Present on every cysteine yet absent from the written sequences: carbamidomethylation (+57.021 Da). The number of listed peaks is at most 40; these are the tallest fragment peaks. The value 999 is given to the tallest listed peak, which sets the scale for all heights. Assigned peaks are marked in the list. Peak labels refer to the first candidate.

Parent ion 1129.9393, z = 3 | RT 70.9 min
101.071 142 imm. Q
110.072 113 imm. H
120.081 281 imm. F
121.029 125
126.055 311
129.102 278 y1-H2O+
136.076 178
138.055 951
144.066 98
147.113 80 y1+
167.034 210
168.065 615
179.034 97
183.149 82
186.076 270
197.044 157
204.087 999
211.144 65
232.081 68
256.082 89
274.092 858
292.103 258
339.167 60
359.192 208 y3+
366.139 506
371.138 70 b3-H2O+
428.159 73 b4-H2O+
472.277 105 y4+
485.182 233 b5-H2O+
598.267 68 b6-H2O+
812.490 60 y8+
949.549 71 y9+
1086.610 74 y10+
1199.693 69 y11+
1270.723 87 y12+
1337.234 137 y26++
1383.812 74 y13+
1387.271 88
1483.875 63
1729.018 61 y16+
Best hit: EMQGGLVGSDETVALTAFVVIALHHGLAVLPDK
Assignment confidence: probable
Competing matches: none
Chemical formula: C152H247N39O46S
Intensity explained: 27%
Measured neutral mass: 3386.796 Da
Order not fixed by the main ion series: E1-V7, G8-A17, F18-V20, G26-V29, P31-D32

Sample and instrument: Digestion: trypsin. Mass spectrometer: Q Exactive HF-X.